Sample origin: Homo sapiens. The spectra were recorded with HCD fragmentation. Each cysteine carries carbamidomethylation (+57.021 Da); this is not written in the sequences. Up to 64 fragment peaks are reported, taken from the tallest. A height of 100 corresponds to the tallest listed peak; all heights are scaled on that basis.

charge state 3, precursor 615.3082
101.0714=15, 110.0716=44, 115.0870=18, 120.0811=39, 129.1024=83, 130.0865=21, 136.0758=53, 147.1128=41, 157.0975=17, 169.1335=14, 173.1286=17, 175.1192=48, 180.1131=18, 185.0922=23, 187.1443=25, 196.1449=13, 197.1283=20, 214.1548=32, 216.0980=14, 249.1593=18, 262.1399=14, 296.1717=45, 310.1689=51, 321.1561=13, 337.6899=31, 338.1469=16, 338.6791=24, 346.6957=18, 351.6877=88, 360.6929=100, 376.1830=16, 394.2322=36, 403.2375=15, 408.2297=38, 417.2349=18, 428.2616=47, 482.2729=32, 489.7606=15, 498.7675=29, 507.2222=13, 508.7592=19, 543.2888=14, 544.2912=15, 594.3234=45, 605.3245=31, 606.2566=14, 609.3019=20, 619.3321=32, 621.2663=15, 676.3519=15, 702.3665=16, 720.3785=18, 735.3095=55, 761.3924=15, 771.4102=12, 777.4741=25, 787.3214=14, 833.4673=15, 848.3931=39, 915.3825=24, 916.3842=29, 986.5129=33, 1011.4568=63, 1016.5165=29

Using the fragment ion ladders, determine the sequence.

The 3+ precursor at m/z 615.3082 corresponds to a neutral mass of 1842.903 Da.

The y series is read from the C-terminus and starts from water plus a proton (19.018):
y1 147.1128: +128.0950 = K
y2 262.1399: +115.0271 = D
y3 376.1830: +114.0431 = N
y4 507.2222: +131.0392 = M
y5 621.2663: +114.0441 = N
y6 735.3095: +114.0432 = N
y7 848.3931: +113.0836 = L/I
y8 1011.4568: +163.0637 = Y
Difference between MH+ and the last y ion: 832.45 = an unresolved gap

Starting from a proton (1.007), the b series reads from the N-terminus:
b 482.2729: +481.2656 = an unresolved gap
b 619.3321: +137.0592 = H
b 720.3785: +101.0464 = T
b 833.4673: +113.0888 = L/I

Partial sequence: {481.2656}HTLYLNNMNDK. Each L may be isoleucine.

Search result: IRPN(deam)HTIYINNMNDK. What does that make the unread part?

481.2656 = IRPN(deam) (calculated 481.265)
Peptide mass: 1842.905 Da (calculated).

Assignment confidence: high, 99%
Peak labels:
imm H 110.0716
y1-H2O 129.1024
y1-NH3 130.0865
imm Y 136.0758
y1 147.1128
b3-H2O²⁺ 175.1192
y2 262.1399
b5²⁺ 310.1689
b6-H2O²⁺ 351.6877
b6²⁺ 360.6929
y3 376.1830
b7-H2O²⁺ 408.2297
b7²⁺ 417.2349
b4 482.2729
b8-H2O²⁺ 489.7606
b8²⁺ 498.7675
y4 507.2222
precursor-H2O³⁺ 609.3019
b5 619.3321
y5 621.2663
b6-H2O 702.3665
b6 720.3785
y6 735.3095
b7 833.4673
y7 848.3931
y8 1011.4568